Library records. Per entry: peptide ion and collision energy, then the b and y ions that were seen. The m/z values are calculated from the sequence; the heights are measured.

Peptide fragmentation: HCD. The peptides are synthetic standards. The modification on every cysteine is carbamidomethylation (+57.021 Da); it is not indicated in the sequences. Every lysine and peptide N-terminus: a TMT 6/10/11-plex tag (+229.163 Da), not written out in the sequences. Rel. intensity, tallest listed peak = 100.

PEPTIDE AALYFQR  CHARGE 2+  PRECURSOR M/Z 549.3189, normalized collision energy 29
175.119	73	y1+
301.207	24	b1+
303.178	5	y2+
372.244	23	b2+
450.246	7	y3+
485.328	50	b3+
613.309	12	y4+
648.392	100	b4+
726.393	14	y5+
795.460	55	b5+
797.430	28	y6+
923.519	34	b6+

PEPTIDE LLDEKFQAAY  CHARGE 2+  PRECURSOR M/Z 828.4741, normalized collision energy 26
182.081	1	y1+
253.118	1	y2+
343.254	12	b1+
456.338	7	b2+
529.337	5	b5++
571.365	30	b3+
602.871	10	b6++
666.900	42	b7++
700.408	5	b4+
702.419	70	b8++
737.937	100	b9++
956.540	5	y6+
1085.583	21	y7+
1200.610	6	y8+
1204.734	1	b6+
1313.694	9	y9+

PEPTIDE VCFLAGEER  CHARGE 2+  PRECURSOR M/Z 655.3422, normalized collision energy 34
175.119	57	y1+
304.162	100	y2+
329.239	36	b1+
433.204	1	y3+
489.269	20	b2+
490.226	6	y4+
561.263	10	y5+
636.338	27	b3+
674.347	8	y6+
749.422	34	b4+
820.459	29	b5+
877.480	20	b6+
981.446	42	y8+
1006.523	51	b7+
1135.566	22	b8+

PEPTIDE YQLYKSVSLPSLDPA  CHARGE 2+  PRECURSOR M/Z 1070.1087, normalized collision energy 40
187.108	95	y2+
302.135	11	y3+
393.234	53	b1+
521.292	72	b2+
634.376	43	b3+
670.903	54	b7++
671.893	5	y11++
714.419	100	b8++
770.961	22	b9++
797.440	30	b4+
819.487	4	b10++
863.003	6	b11++
1154.697	16	b5+
1241.729	13	b6+
1340.798	5	b7+
1427.830	5	b8+

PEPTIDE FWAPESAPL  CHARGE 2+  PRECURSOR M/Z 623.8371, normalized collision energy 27
229.155	100	y2+
300.192	3	y3+
377.239	1	b1+
563.318	3	b2+
613.319	1	y6+
634.355	22	b3+
860.450	5	b5+
947.482	10	b6+
1018.520	50	b7+

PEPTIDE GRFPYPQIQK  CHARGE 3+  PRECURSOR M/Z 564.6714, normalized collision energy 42
222.150	53	b2++
252.671	5	y2++
287.192	3	b1+
295.684	11	b3++
344.211	12	b4++
376.276	94	y1+
421.768	14	y5++
425.742	26	b5++
443.293	20	b2+
474.269	27	b6++
504.334	100	y2+
538.298	67	b7++
590.361	6	b3+
594.840	11	b8++
617.418	64	y3+
658.869	9	b9++
687.414	8	b4+
745.477	20	y4+
842.530	44	y5+
850.477	14	b5+
947.530	5	b6+
1005.593	5	y6+
1075.589	9	b7+
1102.646	6	y7+
1188.673	2	b8+
1316.731	2	b9+

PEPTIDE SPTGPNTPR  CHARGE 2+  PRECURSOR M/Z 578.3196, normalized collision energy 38
175.119	24	y1+
272.172	27	y2+
317.202	97	b1+
373.219	8	y3+
420.222	8	y8++
515.303	19	b3+
572.324	38	b4+
584.315	7	y5+
641.337	11	y6+
742.384	10	y7+
783.420	30	b6+
839.437	100	y8+
884.468	25	b7+

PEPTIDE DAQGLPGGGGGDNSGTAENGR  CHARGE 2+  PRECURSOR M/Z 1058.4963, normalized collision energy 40
175.119	12	y1+
232.140	5	y2+
345.197	45	b1+
346.183	18	y3+
416.234	26	b2+
475.226	4	y4+
544.293	48	b3+
546.263	5	y5+
601.314	100	b4+
647.311	3	y6+
701.801	2	y16++
704.332	7	y7+
714.398	45	b5+
791.364	7	y8+
868.473	3	b7+
905.407	54	y9+
925.494	2	b8+
1020.434	2	y10+
1077.456	2	y11+
1134.477	4	y12+
1191.499	3	y13+
1211.585	3	b12+
1248.520	7	y14+
1305.541	7	y15+
1325.628	2	b13+
1402.594	55	y16+
1515.678	4	y17+
1572.700	8	y18+
1771.795	7	y20+

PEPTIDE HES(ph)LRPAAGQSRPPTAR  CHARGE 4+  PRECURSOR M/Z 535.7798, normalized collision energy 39
175.119	27	y1+
222.632	1	y4++
246.156	2	y2+
271.158	16	y5++
347.204	2	y3+
367.229	11	b1+
392.725	3	y7++
403.555	11	y12+++
444.257	13	y4+
455.588	6	y13+++
466.731	4	b5++
485.265	6	y9++
493.283	38	y14+++
496.272	10	b2+
520.783	16	y10++
541.309	53	y5+
556.302	13	y11++
604.828	100	y12++
682.879	2	y13++

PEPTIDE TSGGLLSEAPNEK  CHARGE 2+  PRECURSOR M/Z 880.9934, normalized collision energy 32
331.218	26	b1+
376.276	42	y1+
418.250	16	b2+
475.271	9	b3+
505.318	13	y2+
532.293	22	b4+
619.361	6	y3+
645.377	45	b5+
716.414	100	y4+
758.461	37	b6+
787.451	51	y5+
845.493	21	b7+
916.494	14	y6+
974.536	48	b8+
1003.526	35	y7+
1045.573	46	b9+
1116.610	18	y8+
1229.694	4	y9+
1256.668	5	b11+
1286.715	4	y10+
1343.737	6	y11+
1385.711	9	b12+
1430.769	11	y12+